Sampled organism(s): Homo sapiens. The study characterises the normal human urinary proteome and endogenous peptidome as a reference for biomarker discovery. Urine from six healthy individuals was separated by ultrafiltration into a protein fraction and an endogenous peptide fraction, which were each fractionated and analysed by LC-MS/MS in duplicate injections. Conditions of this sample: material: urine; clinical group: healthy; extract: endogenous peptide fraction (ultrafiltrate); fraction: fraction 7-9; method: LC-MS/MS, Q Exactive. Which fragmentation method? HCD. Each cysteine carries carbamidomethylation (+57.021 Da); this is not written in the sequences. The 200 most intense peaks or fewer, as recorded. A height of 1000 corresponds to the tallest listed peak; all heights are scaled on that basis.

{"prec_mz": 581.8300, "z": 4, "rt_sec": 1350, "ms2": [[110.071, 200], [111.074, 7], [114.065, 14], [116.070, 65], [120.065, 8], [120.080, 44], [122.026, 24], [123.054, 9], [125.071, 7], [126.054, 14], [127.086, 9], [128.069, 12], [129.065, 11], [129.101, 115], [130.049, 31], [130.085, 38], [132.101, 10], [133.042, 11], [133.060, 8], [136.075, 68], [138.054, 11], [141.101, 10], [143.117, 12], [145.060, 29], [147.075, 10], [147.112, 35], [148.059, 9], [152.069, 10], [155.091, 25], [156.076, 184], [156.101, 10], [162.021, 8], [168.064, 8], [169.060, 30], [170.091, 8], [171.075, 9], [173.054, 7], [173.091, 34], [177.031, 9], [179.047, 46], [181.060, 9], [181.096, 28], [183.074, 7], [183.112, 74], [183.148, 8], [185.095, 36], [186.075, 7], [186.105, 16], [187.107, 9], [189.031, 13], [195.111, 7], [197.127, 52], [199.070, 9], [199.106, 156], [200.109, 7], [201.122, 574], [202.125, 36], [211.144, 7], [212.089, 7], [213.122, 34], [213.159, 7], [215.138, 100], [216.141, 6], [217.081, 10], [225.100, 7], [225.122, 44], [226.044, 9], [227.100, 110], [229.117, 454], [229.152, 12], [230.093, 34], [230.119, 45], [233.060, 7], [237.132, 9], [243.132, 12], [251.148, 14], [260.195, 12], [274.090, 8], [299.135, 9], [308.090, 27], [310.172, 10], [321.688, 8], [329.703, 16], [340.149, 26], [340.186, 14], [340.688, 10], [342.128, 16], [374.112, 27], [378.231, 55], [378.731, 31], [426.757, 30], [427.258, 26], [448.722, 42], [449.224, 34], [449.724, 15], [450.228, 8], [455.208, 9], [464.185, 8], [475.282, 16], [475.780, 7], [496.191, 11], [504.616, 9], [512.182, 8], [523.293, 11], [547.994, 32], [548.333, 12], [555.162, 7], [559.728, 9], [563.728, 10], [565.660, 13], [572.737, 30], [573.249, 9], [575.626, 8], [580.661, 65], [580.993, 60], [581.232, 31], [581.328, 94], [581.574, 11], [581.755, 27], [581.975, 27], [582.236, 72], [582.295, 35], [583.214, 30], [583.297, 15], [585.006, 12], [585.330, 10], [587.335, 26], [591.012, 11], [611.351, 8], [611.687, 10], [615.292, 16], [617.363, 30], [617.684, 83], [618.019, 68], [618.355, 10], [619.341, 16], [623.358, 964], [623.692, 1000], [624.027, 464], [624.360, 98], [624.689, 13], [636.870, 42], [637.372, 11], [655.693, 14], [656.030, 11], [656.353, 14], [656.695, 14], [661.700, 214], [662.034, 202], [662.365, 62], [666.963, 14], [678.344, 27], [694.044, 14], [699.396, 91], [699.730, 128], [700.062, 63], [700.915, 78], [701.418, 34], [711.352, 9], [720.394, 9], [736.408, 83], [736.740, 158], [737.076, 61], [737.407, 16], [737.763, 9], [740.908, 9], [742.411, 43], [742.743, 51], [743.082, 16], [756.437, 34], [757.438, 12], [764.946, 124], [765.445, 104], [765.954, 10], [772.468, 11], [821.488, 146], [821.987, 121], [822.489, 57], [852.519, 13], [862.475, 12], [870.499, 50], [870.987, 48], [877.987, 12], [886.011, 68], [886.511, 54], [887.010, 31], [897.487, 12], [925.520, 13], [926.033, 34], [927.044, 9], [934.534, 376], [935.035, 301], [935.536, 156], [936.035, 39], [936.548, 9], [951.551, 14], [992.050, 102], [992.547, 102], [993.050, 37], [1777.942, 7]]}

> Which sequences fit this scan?
VEIDPEIQKVKSREREQIK
Confidence: secure
Runners-up: none close

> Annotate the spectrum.
147.11 y1; 260.20 y2; 523.29 y8^2; 587.34 y9^2; 636.87 y10^2; 700.92 y11^2; 764.95 y12^2; 821.49 y13^2; 547.99 y13^3; 886.01 y14^2; 591.01 y14^3; 934.53 y15^2; 623.36 y15^3; 992.05 y16^2; 661.70 y16^3; 699.40 y17^3; 742.41 y18^3; 229.12 b2; 129.10 y1-18; 130.09 y1-17; 756.44 y12-17^2; 925.52 y15-18^2; 201.12 a2; 199.11 PE-28 internal; 215.14 EI-28 internal; 225.12 EI-18 internal; 227.10 PE internal; 243.13 EI internal; 340.19 PEI internal; 342.13 DPE internal; 455.21 EIDP internal; 200.11 PE-28 internal M+1; 202.13 a2 M+1; 216.14 EI-28 internal M+1; 230.12 b2 M+1; 548.33 y13^3 M+1; 623.69 y15^3 M+1; 624.03 y15^3 M+2; 624.36 y15^3 M+3; 637.37 y10^2 M+1; 662.03 y16^3 M+1; 662.37 y16^3 M+2; 699.73 y17^3 M+1; 700.06 y17^3 M+2; 701.42 y11^2 M+1; 742.74 y18^3 M+1; 743.08 y18^3 M+2; 765.45 y12^2 M+1; 821.99 y13^2 M+1; 822.49 y13^2 M+2; 886.51 y14^2 M+1; 887.01 y14^2 M+2; 935.04 y15^2 M+1; 935.54 y15^2 M+2; 936.04 y15^2 M+3; 992.55 y16^2 M+1; 993.05 y16^2 M+2

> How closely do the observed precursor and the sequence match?
The deviation from the calculated m/z of 581.8288 is +2.1 ppm.

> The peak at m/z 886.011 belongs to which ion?
m/z 886.011 = y14^2; the last 14 residues (EIQKVKSREREQIK), charge 2+.